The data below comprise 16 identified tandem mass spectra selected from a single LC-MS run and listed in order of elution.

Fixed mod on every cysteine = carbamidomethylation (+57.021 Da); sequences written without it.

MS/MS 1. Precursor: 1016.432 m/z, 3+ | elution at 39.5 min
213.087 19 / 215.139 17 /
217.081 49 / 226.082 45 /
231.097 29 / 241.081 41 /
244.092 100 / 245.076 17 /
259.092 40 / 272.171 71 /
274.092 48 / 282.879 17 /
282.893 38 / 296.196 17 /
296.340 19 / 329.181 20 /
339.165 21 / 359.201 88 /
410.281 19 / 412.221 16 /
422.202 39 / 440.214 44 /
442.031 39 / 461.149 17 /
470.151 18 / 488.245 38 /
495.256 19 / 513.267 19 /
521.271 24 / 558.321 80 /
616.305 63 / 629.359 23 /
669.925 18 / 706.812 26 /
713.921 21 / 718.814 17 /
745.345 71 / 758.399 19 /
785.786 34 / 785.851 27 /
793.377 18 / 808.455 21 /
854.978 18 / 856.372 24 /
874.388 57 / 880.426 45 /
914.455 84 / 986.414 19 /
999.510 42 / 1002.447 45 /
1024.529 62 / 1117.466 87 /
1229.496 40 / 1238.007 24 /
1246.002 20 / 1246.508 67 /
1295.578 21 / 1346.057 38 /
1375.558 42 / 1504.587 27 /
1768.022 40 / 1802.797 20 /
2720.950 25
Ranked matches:
#1 ENLTVTSSHSQETEEEEDQEEQESPR - near certain
Modified residues: none; Intensity explained: 55%; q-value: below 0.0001; Species: Sparus aurata; Observed mass: 3046.274 Da
Marked peaks: internal-ET-H2O = 213.087, internal-LT = 215.139, internal-ES = 217.081, b2-H2O+ = 226.082, internal-ET = 231.097, internal-EE-H2O = 241.081, b2+ = 244.092, internal-ED = 245.076, internal-EE = 259.092, y2+ = 272.171, a3+ = 329.181, b3-H2O+ = 339.165, y3+ = 359.201, b4-H2O+ = 440.214, y4+ = 488.245, y5+ = 616.305, y6+ = 745.345, y7-H2O+ = 856.372, y7+ = 874.388, y8+ = 1002.447, y9+ = 1117.466, y10-NH3+ = 1229.496, y21++ = 1246.002, y10+ = 1246.508, b12-H2O+ = 1295.578, y23++ = 1346.057, y11+ = 1375.558, y12+ = 1504.587

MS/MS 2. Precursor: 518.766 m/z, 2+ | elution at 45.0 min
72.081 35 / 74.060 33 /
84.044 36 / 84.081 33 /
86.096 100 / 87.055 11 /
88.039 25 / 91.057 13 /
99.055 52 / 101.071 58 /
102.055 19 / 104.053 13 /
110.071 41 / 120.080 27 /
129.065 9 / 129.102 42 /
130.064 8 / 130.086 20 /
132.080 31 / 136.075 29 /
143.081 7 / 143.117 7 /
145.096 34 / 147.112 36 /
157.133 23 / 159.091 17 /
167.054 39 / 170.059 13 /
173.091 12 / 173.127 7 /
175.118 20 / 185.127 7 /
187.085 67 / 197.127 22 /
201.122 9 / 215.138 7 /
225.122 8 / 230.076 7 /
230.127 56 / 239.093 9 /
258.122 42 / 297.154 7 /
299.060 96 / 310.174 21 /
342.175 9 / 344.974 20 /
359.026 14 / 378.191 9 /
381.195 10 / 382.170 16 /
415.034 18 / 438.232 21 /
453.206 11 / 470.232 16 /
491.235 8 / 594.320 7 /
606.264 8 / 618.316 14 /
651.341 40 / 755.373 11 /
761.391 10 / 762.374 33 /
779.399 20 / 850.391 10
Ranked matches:
#1 AWQGGVGAYK - near certain
Modified residues: none; Intensity explained: 37%; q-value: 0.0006; Species: Sparus aurata; Observed mass: 1035.517 Da
Marked peaks: immonium V = 72.081, immonium Q-NH3 = 84.044, immonium K-NH3 = 84.081, immonium Q = 101.071, y1-H2O+ = 129.102, y1-NH3+ = 130.086, immonium Y = 136.075, y1+ = 147.112, immonium W = 159.091, a2+ = 230.127, b2+ = 258.122, y2+ = 310.174, internal-QGGV = 342.175, y4+ = 438.232, y6+ = 594.320, y7+ = 651.341, y8-NH3+ = 762.374, y8+ = 779.399

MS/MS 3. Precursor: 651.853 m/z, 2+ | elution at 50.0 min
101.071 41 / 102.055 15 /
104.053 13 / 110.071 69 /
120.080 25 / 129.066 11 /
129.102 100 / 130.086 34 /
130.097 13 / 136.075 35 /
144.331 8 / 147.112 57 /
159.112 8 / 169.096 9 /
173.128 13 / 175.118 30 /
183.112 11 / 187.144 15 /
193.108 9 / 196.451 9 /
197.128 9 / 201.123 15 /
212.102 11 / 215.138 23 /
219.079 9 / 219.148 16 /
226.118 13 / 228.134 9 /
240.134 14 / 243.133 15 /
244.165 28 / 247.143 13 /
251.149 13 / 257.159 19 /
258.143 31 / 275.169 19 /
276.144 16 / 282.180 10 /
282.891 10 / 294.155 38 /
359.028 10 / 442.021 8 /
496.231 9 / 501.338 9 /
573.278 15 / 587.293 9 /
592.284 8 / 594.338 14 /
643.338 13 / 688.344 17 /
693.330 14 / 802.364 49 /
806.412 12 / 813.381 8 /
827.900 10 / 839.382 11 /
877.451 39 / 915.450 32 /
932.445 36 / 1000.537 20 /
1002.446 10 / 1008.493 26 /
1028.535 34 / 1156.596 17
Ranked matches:
#1 DRSQVSELLQK - near certain
Modified residues: none; Intensity explained: 39%; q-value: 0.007; Observed mass: 1301.691 Da
Marked peaks: immonium Q = 101.071, immonium E = 102.055, y1-H2O+ = 129.102, y1-NH3+ = 130.086, y1+ = 147.112, y2-H2O+ = 257.159, y2-NH3+ = 258.143, y2+ = 275.169, y4+ = 501.338, y10++ = 594.338, parent-NH3++ = 643.338, b7+ = 802.364, b8+ = 915.450, a9+ = 1000.537, b9+ = 1028.535, b10+ = 1156.596

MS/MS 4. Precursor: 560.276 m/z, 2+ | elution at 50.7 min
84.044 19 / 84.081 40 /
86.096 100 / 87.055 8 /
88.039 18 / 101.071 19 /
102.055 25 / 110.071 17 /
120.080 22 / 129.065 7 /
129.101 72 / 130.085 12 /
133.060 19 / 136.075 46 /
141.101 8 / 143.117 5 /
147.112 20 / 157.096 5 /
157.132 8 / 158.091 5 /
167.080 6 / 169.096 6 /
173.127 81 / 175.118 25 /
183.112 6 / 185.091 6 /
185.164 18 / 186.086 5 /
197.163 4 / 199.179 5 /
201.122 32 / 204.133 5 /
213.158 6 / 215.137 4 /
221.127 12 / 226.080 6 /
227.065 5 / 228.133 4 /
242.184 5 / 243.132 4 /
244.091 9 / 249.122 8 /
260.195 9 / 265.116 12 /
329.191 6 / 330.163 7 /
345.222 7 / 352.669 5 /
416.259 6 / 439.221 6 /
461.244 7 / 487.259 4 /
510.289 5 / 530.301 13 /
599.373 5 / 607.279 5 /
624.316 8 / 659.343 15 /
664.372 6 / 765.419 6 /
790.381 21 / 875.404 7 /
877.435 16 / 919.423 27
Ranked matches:
#1 SLEMENAGLR - near certain
Modified residues: none; Intensity explained: 42%; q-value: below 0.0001; Species: Sparus aurata; Observed mass: 1118.537 Da
Marked peaks: immonium E-H2O = 84.044, immonium L/I = 86.096, immonium N = 87.055, immonium E = 102.055, y1-NH3+ = 158.091, a2+ = 173.127, y1+ = 175.118, b2-H2O+ = 183.112, b2+ = 201.122, b3+ = 330.163, y3+ = 345.222, y4+ = 416.259, y5+ = 530.301, y6+ = 659.343, y7+ = 790.381, y8+ = 919.423

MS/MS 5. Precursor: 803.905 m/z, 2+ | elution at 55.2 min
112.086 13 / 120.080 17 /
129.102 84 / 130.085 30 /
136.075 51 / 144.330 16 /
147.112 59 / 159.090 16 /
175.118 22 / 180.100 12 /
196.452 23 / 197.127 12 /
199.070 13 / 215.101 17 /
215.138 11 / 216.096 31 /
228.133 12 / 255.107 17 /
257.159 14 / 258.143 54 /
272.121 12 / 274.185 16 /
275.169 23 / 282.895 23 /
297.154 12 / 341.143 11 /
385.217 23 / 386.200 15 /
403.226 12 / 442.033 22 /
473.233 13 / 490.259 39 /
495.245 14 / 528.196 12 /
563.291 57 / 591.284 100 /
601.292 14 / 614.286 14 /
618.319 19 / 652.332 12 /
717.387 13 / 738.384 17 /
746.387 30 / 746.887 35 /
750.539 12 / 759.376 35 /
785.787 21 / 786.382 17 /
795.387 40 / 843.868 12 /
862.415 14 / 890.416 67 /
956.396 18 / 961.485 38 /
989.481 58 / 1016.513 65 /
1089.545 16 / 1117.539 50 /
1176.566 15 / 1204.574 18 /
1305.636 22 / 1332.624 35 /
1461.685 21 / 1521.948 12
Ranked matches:
#1 DRYGVPAMVQSQQK - near certain
Modified residues: none; Intensity explained: 73%; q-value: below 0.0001; Species: Sparus aurata; Observed mass: 1605.795 Da
Marked peaks: immonium R-NH3 = 112.086, y1-H2O+ = 129.102, y1-NH3+ = 130.085, immonium Y = 136.075, y1+ = 147.112, internal-VP = 197.127, internal-QS = 216.096, internal-VQ = 228.133, b2-NH3+ = 255.107, y2-H2O+ = 257.159, y2-NH3+ = 258.143, y2+ = 275.169, y3-H2O+ = 385.217, y3-NH3+ = 386.200, y3+ = 403.226, y4-NH3+ = 473.233, y4+ = 490.259, b9++ = 495.245, a5+ = 563.291, b5+ = 591.284, y5-NH3+ = 601.292, y5+ = 618.319, y6+ = 717.387, y13++ = 746.387, y13++ M+1 = 746.887, b7+ = 759.376, parent-NH3++ = 795.387, a8+ = 862.415, b8+ = 890.416, a9+ = 961.485, b9+ = 989.481, y9+ = 1016.513, a10+ = 1089.545, b10+ = 1117.539, b11+ = 1204.574, b12+ = 1332.624

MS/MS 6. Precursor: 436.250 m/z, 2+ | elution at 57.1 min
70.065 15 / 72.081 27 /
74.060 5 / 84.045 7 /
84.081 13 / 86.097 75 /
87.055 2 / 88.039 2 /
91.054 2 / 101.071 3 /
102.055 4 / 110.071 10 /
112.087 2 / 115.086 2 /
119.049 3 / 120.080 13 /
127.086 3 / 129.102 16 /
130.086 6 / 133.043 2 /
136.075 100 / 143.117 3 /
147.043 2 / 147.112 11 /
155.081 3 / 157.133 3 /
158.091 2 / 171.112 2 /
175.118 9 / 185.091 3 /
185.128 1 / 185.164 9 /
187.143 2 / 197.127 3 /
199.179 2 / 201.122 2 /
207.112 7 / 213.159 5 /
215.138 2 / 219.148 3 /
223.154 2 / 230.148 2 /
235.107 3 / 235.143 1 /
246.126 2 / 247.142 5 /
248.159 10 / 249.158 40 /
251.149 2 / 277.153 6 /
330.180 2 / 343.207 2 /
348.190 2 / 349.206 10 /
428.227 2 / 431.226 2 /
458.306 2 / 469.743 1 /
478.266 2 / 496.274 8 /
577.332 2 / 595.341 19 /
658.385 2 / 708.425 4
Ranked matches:
#1 YIVFTTK - near certain
Modified residues: none; Intensity explained: 76%; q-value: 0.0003; Species: Sparus aurata; Observed mass: 870.485 Da
Marked peaks: immonium V = 72.081, immonium T = 74.060, immonium K-NH3 = 84.081, immonium L/I = 86.097, immonium F = 120.080, y1-H2O+ = 129.102, y1-NH3+ = 130.086, immonium Y = 136.075, y1+ = 147.112, internal-IV-CO = 185.164, internal-IV = 213.159, internal-VF-CO = 219.148, y2-H2O+ = 230.148, internal-VF = 247.142, y2+ = 248.159, a2+ = 249.158, b2+ = 277.153, internal-VFT-H2O = 330.180, internal-VFT = 348.190, y3+ = 349.206, y4-H2O+ = 478.266, y4+ = 496.274, y5-H2O+ = 577.332, y5+ = 595.341, y6+ = 708.425

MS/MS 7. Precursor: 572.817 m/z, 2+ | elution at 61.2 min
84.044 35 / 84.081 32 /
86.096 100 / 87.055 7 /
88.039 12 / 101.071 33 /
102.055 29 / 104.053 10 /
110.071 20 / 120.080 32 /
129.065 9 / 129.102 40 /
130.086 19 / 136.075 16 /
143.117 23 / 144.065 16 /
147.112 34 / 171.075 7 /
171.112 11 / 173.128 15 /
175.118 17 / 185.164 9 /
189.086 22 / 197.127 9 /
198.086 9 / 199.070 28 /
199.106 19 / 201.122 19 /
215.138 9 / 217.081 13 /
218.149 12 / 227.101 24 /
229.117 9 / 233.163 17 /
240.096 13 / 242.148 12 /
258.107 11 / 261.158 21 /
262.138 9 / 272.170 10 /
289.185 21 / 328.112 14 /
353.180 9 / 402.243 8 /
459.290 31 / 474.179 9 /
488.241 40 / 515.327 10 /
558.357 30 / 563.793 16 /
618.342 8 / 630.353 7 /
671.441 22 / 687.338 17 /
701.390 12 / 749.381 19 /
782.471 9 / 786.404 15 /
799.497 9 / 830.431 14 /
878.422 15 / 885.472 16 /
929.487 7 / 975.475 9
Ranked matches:
#1 DTEQIVGIAAK - near certain
Modified residues: none; Intensity explained: 50%; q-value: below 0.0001; Species: Sparus aurata; Observed mass: 1143.619 Da
Marked peaks: immonium E-H2O = 84.044, immonium K-NH3 = 84.081, immonium L/I = 86.096, a1+ = 88.039, immonium Q = 101.071, immonium E = 102.055, y1-H2O+ = 129.102, y1-NH3+ = 130.086, y1+ = 147.112, a2+ = 189.086, b2-H2O+ = 199.070, y2-NH3+ = 201.122, b2+ = 217.081, y2+ = 218.149, internal-GIA = 242.148, y3+ = 289.185, b3-H2O+ = 328.112, y5+ = 459.290, b4+ = 474.179, y6+ = 558.357, y7+ = 671.441, y8-NH3+ = 782.471, y8+ = 799.497

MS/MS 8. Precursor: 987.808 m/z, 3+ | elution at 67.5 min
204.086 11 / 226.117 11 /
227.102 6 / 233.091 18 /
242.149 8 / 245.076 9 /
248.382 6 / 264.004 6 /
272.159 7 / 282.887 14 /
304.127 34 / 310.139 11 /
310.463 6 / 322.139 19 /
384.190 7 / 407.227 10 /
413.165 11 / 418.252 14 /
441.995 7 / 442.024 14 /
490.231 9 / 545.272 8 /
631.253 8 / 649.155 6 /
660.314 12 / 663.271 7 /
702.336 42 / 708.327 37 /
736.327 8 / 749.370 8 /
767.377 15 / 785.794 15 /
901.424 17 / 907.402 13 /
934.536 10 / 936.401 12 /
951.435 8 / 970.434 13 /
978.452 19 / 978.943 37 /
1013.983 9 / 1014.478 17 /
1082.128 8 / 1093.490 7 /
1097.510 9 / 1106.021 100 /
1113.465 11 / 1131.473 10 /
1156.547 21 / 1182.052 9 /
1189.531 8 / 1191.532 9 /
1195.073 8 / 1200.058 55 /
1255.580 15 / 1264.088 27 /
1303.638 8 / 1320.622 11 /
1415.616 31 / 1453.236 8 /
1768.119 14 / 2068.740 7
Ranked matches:
#1 YSALQSTPSPQPSTTPPQNPDSFDSRR - very likely
Modified residues: none; Intensity explained: 52%; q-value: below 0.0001; Species: Sparus aurata; Observed mass: 2960.402 Da
Marked peaks: internal-PQ = 226.117, b2-H2O+ = 233.091, internal-LQ = 242.149, internal-SAL = 272.159, b3-H2O+ = 304.127, b3+ = 322.139, y6++ = 384.190, y3+ = 418.252, y8++ = 490.231, b5-H2O+ = 545.272, y12++ = 708.327, y6-H2O+ = 749.370, y6+ = 767.377, y16++ = 901.424, y18++ = 1013.983, b10-H2O+ = 1014.478, y9+ = 1093.490, y20-NH3++ = 1097.510, y20++ = 1106.021, y21++ = 1156.547, y22++ = 1200.058, y23-NH3++ = 1255.580, y23++ = 1264.088, y24++ = 1320.622

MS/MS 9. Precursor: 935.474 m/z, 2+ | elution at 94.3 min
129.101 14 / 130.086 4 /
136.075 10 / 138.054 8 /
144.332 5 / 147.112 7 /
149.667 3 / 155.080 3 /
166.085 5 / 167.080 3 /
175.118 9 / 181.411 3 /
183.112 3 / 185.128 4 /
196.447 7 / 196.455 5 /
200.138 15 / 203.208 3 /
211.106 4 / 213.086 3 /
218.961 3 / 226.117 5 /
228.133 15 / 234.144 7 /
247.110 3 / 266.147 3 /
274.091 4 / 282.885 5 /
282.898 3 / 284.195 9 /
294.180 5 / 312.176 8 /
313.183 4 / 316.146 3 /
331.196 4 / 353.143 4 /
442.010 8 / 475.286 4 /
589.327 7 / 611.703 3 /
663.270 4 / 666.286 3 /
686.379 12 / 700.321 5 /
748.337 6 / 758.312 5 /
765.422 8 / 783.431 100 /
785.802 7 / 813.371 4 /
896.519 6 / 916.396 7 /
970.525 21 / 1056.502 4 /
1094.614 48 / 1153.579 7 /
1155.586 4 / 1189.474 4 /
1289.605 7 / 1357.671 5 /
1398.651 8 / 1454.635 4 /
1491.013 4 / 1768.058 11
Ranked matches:
#1 NLSTDGGMPTLPPGGGLASK - very likely
Modified residues: none; Intensity explained: 50%; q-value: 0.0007; Species: Sparus aurata; Observed mass: 1868.933 Da
Marked peaks: y1-H2O+ = 129.101, y1-NH3+ = 130.086, y1+ = 147.112, internal-PG = 155.080, internal-LA = 185.128, a2+ = 200.138, b2-NH3+ = 211.106, b2+ = 228.133, y2+ = 234.144, y5+ = 475.286, y7+ = 589.327, y8+ = 686.379, b8-H2O+ = 758.312, y9-H2O+ = 765.422, y9+ = 783.431, y10+ = 896.519, y12+ = 1094.614

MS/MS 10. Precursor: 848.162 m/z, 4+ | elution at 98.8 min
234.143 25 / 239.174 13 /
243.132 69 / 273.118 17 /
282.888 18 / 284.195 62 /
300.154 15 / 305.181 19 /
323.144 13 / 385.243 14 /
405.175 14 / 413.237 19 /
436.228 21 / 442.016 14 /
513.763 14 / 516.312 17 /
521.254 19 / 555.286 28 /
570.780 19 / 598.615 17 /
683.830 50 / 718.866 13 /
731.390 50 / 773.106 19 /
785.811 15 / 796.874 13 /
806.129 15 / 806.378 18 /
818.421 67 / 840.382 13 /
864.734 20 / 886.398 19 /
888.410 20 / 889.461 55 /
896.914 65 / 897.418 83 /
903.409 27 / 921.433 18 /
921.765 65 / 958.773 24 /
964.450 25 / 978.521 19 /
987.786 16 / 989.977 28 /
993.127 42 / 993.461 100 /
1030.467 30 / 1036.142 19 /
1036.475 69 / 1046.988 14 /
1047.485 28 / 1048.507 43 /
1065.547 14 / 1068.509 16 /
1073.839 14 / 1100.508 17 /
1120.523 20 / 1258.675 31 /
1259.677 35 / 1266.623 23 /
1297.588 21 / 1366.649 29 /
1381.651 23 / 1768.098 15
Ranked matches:
#1 GLLESQGLSEHFNGKPAEEPENHASPLSEASK - very likely
Modified residues: none; Intensity explained: 50%; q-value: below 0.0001; Species: Sparus aurata; Observed mass: 3388.619 Da
Marked peaks: y2+ = 234.143, internal-SQG = 273.118, b3+ = 284.195, y3+ = 305.181, internal-NHA = 323.144, a4+ = 385.243, b4+ = 413.237, y9-H2O++ = 436.228, y10++ = 513.763, y5+ = 521.254, y11++ = 570.780, y13++ = 683.830, y7+ = 731.390, y8+ = 818.421, y24+++ = 864.734, y17-NH3++ = 888.410, y9+ = 889.461, y17++ = 896.914, y17++ M+1 = 897.418, y26+++ = 921.433, y28+++ = 993.127, y28+++ M+1 = 993.461, y29+++ = 1036.142, y30+++ = 1073.839, y13+ = 1366.649, y26++ = 1381.651
Looks chimeric with: ADQDSNSDSFIEVIR/2 at m/z 848.40, with y4+ = 516.312, y8+ = 978.521, y9+ = 1065.547, y11+ = 1266.623

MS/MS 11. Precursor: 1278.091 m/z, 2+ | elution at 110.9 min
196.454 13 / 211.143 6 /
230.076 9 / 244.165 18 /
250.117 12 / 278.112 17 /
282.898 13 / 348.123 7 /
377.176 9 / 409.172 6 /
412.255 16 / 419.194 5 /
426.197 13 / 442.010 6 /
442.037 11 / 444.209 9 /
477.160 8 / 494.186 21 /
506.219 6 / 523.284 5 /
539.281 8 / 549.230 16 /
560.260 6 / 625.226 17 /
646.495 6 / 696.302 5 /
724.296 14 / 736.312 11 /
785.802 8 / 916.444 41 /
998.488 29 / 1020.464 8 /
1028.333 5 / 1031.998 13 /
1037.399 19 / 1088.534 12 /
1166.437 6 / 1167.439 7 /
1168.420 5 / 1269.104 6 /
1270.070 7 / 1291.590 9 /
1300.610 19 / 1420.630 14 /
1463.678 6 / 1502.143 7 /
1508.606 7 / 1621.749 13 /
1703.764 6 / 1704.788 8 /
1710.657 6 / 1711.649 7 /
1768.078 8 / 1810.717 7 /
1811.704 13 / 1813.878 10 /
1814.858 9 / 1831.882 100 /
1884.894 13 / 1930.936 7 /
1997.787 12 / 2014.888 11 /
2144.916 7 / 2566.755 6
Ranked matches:
#1 NYTDMVPLGTYPDERFDEPAPK - near certain
Modified residues: none; Intensity explained: 50%; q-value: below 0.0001; Species: Sparus aurata; Observed mass: 2554.167 Da
Marked peaks: internal-PL = 211.143, y2+ = 244.165, a2+ = 250.117, b2+ = 278.112, internal-TDM = 348.123, y4+ = 412.255, internal-GTYP = 419.194, b4-NH3+ = 477.160, b4+ = 494.186, y5-H2O+ = 523.284, b5+ = 625.226, a6+ = 696.302, b6+ = 724.296, y16++ = 916.444, y9+ = 1088.534, y11+ = 1300.610, y12+ = 1463.678, y14+ = 1621.749, y16-H2O+ = 1813.878, y16-NH3+ = 1814.858, y16+ = 1831.882, y17+ = 1930.936, b17+ = 2014.888

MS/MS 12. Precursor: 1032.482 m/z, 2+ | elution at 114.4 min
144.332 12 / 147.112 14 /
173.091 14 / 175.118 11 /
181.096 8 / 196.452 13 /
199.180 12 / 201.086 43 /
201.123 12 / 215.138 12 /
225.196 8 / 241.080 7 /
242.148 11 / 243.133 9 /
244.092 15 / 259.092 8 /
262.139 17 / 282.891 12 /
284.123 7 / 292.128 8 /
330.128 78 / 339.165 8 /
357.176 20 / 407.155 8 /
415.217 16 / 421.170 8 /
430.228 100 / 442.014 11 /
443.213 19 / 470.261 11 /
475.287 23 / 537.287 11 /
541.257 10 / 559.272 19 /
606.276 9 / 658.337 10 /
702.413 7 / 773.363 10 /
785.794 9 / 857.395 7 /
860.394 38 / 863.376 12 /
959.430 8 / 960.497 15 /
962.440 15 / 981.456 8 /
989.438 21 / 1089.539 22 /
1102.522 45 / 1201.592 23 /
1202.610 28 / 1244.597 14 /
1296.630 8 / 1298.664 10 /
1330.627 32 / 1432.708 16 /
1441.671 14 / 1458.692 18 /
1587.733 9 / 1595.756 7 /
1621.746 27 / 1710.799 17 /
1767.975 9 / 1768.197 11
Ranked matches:
#1 AEEIYQEVLESDVEPADK - near certain
Modified residues: none; Intensity explained: 65%; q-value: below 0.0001; Species: Sparus aurata; Observed mass: 2062.949 Da
Marked peaks: y1+ = 147.112, a2+ = 173.091, b2+ = 201.086, internal-EI-CO = 215.138, internal-EE-H2O = 241.080, internal-EI = 243.133, internal-EE = 259.092, y2+ = 262.139, internal-PAD = 284.123, internal-YQ = 292.128, b3+ = 330.128, internal-QEV-H2O = 339.165, internal-QEV = 357.176, a4+ = 415.217, internal-YQE = 421.170, y4+ = 430.228, b4+ = 443.213, internal-QEVL = 470.261, y5-H2O+ = 541.257, y5+ = 559.272, b5+ = 606.276, y6+ = 658.337, y7+ = 773.363, y8+ = 860.394, b7+ = 863.376, b8+ = 962.440, y9+ = 989.438, y10+ = 1102.522, y11+ = 1201.592, y12+ = 1330.627, y13-NH3+ = 1441.671, y13+ = 1458.692, y14+ = 1621.746

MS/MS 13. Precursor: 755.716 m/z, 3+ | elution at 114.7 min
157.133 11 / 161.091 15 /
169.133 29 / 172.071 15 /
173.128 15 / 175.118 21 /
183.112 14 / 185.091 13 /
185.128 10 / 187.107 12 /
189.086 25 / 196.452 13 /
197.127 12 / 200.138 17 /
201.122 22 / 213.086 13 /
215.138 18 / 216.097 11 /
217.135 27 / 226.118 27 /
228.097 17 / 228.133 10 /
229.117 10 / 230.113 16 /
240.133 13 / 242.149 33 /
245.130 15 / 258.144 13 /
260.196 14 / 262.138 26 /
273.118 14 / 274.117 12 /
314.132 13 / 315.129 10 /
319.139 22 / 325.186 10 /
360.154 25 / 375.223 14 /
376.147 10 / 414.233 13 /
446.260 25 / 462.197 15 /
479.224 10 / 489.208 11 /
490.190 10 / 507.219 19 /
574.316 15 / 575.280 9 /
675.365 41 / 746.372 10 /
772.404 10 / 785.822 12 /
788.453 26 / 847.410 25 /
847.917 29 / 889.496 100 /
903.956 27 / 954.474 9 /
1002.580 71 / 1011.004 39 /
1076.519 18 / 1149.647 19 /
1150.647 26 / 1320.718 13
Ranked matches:
#1 IMDVISTAAIDRDVTDSDSLK - very likely
Modified residues: none; Intensity explained: 18%; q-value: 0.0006; Species: Sparus aurata; Observed mass: 2264.126 Da
Marked peaks: a2+ = 217.135, b2+ = 245.130, y2+ = 260.196, b3+ = 360.154, y16++ = 847.410, y16++ M+1 = 847.917, y17++ = 903.956, y19++ = 1011.004, y20++ = 1076.519

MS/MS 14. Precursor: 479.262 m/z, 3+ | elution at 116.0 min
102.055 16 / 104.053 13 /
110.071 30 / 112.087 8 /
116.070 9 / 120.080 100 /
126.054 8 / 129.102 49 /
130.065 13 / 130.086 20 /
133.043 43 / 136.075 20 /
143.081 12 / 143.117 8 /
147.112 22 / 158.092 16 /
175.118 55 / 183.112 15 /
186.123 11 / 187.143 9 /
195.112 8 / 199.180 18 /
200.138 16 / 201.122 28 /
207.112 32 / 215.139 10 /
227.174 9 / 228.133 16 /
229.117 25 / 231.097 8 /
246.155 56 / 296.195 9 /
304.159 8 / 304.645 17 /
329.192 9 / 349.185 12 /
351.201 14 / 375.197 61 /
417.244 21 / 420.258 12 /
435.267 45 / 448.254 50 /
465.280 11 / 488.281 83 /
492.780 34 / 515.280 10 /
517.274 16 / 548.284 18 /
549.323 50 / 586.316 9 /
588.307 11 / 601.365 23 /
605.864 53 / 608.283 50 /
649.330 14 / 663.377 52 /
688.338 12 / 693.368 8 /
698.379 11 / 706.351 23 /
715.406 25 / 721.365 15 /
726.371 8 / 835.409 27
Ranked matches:
#1 PPPGVCLNILEAR - near certain
Modified residues: only the fixed ones; Intensity explained: 39%; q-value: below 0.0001; Species: Sparus aurata; Observed mass: 1434.764 Da
Marked peaks: immonium E = 102.055, immonium R-NH3 = 112.087, immonium C(cam) = 133.043, y1-NH3+ = 158.092, y1+ = 175.118, b2+ = 195.112, y2+ = 246.155, b4+ = 349.185, internal-PPGV = 351.201, y3+ = 375.197, a5+ = 420.258, b5+ = 448.254, y4+ = 488.281, y5+ = 601.365, b6+ = 608.283, a7+ = 693.368, y6-NH3+ = 698.379, y6+ = 715.406, b7+ = 721.365, b8+ = 835.409

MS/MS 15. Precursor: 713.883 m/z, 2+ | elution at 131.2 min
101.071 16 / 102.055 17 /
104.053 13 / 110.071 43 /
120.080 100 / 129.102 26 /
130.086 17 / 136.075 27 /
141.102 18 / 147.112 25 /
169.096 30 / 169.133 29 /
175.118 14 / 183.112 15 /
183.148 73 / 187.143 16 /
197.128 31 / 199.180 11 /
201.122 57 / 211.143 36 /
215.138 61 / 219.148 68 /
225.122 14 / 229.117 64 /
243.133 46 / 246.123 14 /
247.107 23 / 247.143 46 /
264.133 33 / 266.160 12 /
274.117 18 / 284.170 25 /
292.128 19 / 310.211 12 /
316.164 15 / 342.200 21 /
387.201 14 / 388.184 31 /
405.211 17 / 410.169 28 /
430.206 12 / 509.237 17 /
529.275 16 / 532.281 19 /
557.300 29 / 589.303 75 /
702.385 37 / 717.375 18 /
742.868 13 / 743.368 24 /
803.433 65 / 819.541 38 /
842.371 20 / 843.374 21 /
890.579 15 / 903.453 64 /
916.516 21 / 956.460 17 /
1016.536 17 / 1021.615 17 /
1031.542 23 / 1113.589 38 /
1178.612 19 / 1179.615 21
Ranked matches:
#1 ELAPIWEQLAEK - near certain
Modified residues: none; Intensity explained: 21%; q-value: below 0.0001; Species: Sparus aurata; Observed mass: 1425.751 Da
Marked peaks: immonium Q = 101.071, a1+ = 102.055, y1-H2O+ = 129.102, y1-NH3+ = 130.086, y1+ = 147.112, a2+ = 215.138, b2-H2O+ = 225.122, b2+ = 243.133, y9++ = 557.300, y6+ = 717.375, y7+ = 903.453, y8+ = 1016.536, y9+ = 1113.589

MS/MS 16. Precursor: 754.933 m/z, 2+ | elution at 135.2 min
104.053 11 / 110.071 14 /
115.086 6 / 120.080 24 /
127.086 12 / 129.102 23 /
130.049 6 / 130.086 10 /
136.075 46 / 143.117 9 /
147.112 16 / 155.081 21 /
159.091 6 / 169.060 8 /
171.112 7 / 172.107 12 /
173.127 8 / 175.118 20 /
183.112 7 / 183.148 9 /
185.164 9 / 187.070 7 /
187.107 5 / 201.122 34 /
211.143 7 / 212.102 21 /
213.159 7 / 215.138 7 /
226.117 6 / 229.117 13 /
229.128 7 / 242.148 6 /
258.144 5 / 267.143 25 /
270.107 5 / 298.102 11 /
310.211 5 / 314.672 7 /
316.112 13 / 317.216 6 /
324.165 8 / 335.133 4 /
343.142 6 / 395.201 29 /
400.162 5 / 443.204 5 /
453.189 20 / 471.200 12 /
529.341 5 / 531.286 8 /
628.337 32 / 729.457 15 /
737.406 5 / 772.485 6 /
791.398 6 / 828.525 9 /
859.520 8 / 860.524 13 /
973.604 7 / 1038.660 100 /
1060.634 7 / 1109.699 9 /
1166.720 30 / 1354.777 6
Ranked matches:
#1 GPGMGAPLVTVALVAR - near certain
Modified residues: none; Intensity explained: 39%; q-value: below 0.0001; Species: Sparus aurata; Observed mass: 1507.851 Da
Marked peaks: immonium M = 104.053, a2+ = 127.086, b2+ = 155.081, y1+ = 175.118, b3+ = 212.102, internal-GAP = 226.117, y2-NH3+ = 229.128, internal-PLV = 310.211, b4+ = 343.142, b5+ = 400.162, a6+ = 443.204, b6-H2O+ = 453.189, b6+ = 471.200, y5+ = 529.341, y7+ = 729.457, y8+ = 828.525, y10+ = 1038.660, y11+ = 1109.699, y12+ = 1166.720, y14+ = 1354.777

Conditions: Sample: Sparus aurata. Sample details: material: skin mucus; treatment: repeated net-handling. Digestion protease: trypsin. The spectra were recorded on Q Exactive.